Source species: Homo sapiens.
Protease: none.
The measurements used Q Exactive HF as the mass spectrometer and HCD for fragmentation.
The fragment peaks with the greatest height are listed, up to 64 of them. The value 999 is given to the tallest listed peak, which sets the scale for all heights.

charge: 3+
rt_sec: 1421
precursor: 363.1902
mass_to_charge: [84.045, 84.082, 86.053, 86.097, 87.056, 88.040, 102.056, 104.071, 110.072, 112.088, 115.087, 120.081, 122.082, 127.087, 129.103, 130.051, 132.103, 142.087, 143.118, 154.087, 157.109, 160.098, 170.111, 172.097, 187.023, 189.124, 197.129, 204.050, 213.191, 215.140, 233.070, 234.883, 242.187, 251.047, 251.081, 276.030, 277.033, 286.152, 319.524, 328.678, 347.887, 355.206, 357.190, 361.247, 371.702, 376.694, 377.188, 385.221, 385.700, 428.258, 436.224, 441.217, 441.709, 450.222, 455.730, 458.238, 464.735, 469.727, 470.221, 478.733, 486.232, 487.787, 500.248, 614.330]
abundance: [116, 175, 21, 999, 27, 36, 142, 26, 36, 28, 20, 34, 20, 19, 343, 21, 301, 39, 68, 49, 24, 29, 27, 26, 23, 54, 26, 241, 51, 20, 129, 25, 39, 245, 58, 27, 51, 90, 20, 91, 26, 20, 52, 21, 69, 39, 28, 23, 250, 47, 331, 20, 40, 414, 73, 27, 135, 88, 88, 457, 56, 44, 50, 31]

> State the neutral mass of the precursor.
1086.549 Da, which is the difference m/z − 1.00728 multiplied by 3.

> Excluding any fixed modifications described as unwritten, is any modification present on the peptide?
No reportable modification.

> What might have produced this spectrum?
REVDRNEGL
Estimated confidence: near certain
Also possible: nothing close

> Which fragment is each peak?
y1+ (132.103), y2+ (189.124), b2+ (286.152), b3+ (385.221), b4+ (500.248), b5++ (328.678), b6++ (385.700), b7++ (450.222), b8++ (478.733), b6-H2O++ (376.694), b6-NH3++ (377.188), b7-H2O++ (441.217), b7-NH3++ (441.709), b8-H2O++ (469.727), b8-NH3++ (470.221), p-H2O+++ (357.190), imm(E-H2O) (84.045), imm(L/I) (86.097), imm(N) (87.056), imm(D) (88.040), imm(E) (102.056), imm(R-NH3) (112.088)

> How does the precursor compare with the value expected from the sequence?
The calculated m/z equals 363.1879; accordingly, the error equals +6.4 ppm.

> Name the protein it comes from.
Ras-related protein Rab-18 (RAB18, Q9NP72), residues 129 to 137.

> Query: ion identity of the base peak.
At m/z 86.097: imm(L/I), corresponding to the immonium ion of leucine or isoleucine.